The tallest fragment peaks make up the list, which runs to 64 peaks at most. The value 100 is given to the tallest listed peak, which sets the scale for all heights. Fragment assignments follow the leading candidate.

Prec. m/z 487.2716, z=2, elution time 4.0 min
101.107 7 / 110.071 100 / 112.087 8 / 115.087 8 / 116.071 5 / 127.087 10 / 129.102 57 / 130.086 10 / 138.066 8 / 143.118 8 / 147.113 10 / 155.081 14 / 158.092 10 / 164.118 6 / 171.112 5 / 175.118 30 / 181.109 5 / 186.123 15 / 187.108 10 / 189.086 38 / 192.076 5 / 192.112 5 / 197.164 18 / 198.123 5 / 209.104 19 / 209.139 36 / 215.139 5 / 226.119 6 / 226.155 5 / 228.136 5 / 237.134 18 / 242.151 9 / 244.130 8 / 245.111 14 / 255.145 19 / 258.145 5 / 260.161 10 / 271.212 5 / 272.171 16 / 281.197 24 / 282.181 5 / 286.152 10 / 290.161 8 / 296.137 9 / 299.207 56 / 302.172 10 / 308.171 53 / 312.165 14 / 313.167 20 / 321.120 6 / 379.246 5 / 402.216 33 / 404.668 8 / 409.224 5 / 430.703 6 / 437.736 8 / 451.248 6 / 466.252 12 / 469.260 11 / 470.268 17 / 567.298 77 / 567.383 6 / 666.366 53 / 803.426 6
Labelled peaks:
110.071 → immonium H
567.298 → y5
308.171 → b3
666.366 → y6
209.139 → internal HV-28
402.216 → y7^2+
175.118 → y1
209.104 → internal AH
255.145 → y2-17
237.134 → internal HV
272.171 → y2
466.252 → y4
158.092 → y1-17
296.137 → internal TGH
112.087 → immonium R-17
143.118 → a2
437.736 → y8^2+
290.161 → b3-18
803.426 → y7
181.109 → internal AH-28
171.112 → b2
258.145 → internal VTG
Putative peptide: VAHVTGHPR [firm]
Modified residues: none; Matched intensity: 51%; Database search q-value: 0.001; Protein: Alpha-aminoadipate reductase (DASC09_018880, A0AAV5QI91); Residues: 1226-1234; Stretches of unproven order: G6-H7

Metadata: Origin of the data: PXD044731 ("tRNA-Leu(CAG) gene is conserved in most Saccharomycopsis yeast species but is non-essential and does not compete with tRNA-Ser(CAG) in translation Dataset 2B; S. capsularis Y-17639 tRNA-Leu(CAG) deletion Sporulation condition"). Sample from Saccharomycopsis capsularis. Digestion was done with trypsin. Data were collected with HCD fragmentation on Q Exactive.